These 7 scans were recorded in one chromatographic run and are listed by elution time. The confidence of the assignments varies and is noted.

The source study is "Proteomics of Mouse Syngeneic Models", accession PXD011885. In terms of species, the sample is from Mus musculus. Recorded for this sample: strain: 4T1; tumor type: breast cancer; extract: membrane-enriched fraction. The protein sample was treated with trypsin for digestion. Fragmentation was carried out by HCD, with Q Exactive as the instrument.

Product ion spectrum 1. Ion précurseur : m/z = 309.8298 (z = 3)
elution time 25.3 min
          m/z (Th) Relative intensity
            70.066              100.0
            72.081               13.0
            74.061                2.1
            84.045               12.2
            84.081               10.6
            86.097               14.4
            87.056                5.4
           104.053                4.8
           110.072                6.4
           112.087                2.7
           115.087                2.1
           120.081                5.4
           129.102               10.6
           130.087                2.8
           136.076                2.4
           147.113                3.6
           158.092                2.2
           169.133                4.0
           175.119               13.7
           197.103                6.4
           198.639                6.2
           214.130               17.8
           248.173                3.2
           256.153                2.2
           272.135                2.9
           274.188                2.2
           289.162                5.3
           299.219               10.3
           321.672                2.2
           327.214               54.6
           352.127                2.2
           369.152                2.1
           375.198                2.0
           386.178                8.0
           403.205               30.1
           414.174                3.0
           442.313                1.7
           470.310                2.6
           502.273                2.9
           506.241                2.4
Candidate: EGVMHQVK (fairly confident, 90%)
Chemical formula: C39H66N12O12S
Peak identities: 72.081 -> immonium V | 74.061 -> y1++ | 84.045 -> immonium E-H2O | 84.081 -> immonium K-NH3 | 104.053 -> immonium M | 110.072 -> immonium H | 129.102 -> y1-H2O+ | 130.087 -> y1-NH3+ | 147.113 -> y1+ | 256.153 -> y4++ | 321.672 -> y5++

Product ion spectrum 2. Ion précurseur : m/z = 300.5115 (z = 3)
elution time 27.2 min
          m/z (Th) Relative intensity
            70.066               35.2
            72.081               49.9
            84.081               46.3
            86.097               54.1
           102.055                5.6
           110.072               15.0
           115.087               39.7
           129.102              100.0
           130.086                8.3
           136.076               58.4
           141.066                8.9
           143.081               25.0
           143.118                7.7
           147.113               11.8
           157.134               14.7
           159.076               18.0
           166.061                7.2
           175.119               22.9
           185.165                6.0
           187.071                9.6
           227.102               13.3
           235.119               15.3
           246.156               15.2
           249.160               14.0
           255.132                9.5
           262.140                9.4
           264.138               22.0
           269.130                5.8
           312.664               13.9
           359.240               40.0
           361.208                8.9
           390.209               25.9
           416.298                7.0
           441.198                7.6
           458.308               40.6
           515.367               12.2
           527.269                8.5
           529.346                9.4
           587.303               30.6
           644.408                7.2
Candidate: ALKPEVDK (confident, 99%)
Chemical formula: C40H70N10O13
Peak identities: 70.066 -> immonium P | 72.081 -> immonium V | 84.081 -> immonium K-NH3 | 86.097 -> immonium L/I | 102.055 -> immonium E | 129.102 -> y1-H2O+ | 130.086 -> y1-NH3+ | 147.113 -> y1+ | 157.134 -> a2+ | 262.140 -> y2+ | 361.208 -> y3+ | 441.198 -> int PEVD | 587.303 -> y5+

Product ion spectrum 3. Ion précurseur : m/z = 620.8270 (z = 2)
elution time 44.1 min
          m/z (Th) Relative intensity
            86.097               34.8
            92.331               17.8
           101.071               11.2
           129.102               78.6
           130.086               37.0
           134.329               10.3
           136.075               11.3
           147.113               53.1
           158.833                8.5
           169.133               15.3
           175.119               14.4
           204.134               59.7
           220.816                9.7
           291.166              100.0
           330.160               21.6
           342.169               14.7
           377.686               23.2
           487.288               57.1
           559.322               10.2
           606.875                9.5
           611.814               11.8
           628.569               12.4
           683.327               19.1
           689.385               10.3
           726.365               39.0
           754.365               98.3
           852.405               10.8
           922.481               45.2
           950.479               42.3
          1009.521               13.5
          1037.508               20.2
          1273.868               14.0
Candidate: (ac)-MRPQQAPVSGK (confident, 99%)
Chemical formula: C52H89N17O16S
Peak identities: 101.071 -> immonium Q | 129.102 -> y1-H2O+ | 130.086 -> y1-NH3+ | 147.113 -> y1+ | 204.134 -> y2+ | 291.166 -> y3+ | 330.160 -> b2+ | 342.169 -> b5++ | 377.686 -> b6++ | 487.288 -> y5+ | 683.327 -> b5+ | 754.365 -> b6+ | 950.479 -> b8+ | 1009.521 -> a9+ | 1037.508 -> b9+

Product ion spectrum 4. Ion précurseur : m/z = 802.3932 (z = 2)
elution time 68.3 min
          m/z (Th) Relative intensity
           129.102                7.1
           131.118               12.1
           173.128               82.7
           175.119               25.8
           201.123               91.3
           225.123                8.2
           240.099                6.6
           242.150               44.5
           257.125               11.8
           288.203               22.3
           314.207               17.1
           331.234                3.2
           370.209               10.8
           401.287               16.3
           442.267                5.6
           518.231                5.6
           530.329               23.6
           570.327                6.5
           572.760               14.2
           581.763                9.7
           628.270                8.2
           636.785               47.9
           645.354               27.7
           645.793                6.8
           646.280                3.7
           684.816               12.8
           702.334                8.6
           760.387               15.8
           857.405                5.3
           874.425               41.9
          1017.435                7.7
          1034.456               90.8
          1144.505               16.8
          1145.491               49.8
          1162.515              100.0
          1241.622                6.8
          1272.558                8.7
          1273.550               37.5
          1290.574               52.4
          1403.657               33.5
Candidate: TVIQQC(cam)NDDEILR (confident, 99%)
Chemical formula: C65H110N20O25S
Peak identities: 173.128 -> a2+ | 175.119 -> y1+ | 201.123 -> b2+ | 242.150 -> int IQ | 257.125 -> int QQ | 288.203 -> y2+ | 314.207 -> b3+ | 370.209 -> int IQQ | 401.287 -> y3+ | 442.267 -> b4+ | 530.329 -> y4+ | 570.327 -> b5+ | 572.760 -> y9-H2O++ | 581.763 -> y9++ | 636.785 -> y10-H2O++ | 645.354 -> y5+ | 645.793 -> y10++ | 702.334 -> y11++ | 760.387 -> y6+ | 857.405 -> y7-NH3+ | 874.425 -> y7+ | 1017.435 -> y8-NH3+ | 1034.456 -> y8+ | 1144.505 -> y9-H2O+ | 1145.491 -> y9-NH3+ | 1162.515 -> y9+ | 1272.558 -> y10-H2O+ | 1273.550 -> y10-NH3+ | 1290.574 -> y10+ | 1403.657 -> y11+

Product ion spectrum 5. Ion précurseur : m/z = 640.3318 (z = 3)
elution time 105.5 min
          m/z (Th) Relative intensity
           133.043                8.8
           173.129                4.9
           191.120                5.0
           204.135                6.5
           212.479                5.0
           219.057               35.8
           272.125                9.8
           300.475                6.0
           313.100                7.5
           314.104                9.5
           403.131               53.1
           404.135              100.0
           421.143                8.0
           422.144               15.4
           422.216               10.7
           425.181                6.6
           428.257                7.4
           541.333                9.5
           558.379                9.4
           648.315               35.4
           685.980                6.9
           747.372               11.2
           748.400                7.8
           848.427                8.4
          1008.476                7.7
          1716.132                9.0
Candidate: VSQLLVDGVC(cam)TVANC(cam)VGK (fairly confident, 90%)
Chemical formula: C80H139N23O27S2
Peak identities: 133.043 -> immonium C(cam) | 204.135 -> y2+ | 272.125 -> int VDG | 428.257 -> b4+ | 541.333 -> b5+ | 648.315 -> y6+ | 747.372 -> y7+ | 848.427 -> y8+ | 1008.476 -> y9+

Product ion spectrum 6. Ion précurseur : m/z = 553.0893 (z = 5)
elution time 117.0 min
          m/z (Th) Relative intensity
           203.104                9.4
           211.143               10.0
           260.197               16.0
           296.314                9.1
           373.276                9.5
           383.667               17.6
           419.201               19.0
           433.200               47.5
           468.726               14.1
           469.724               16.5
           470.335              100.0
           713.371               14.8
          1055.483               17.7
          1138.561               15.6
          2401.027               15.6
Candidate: TTVAYHEAGHAVVGWFLEHADPLLK (tentative, 60%)
Peak identities: 203.104 -> b2+ | 211.143 -> int PL | 260.197 -> y2+ | 373.276 -> y3+ | 470.335 -> y4+ | 713.371 -> y12++

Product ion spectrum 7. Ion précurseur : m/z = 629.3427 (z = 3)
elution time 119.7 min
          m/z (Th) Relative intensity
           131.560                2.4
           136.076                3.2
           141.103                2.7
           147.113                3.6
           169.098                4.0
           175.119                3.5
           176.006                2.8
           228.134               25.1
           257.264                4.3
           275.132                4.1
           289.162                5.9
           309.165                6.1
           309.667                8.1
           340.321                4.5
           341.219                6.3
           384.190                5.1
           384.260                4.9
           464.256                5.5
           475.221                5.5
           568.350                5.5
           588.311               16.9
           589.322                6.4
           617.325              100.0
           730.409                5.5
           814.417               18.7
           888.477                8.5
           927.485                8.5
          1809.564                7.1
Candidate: VQLNLMDLASAIPASQSK (confident, 99%)
Chemical formula: C81H140N22O27S
Peak identities: 141.103 -> int PA-CO | 147.113 -> y1+ | 169.098 -> int PA | 228.134 -> b2+ | 309.165 -> y6++ | 341.219 -> b3+ | 384.190 -> int PASQ | 568.350 -> b5+ | 617.325 -> y6+ | 730.409 -> y7+ | 814.417 -> b7+ | 888.477 -> y9+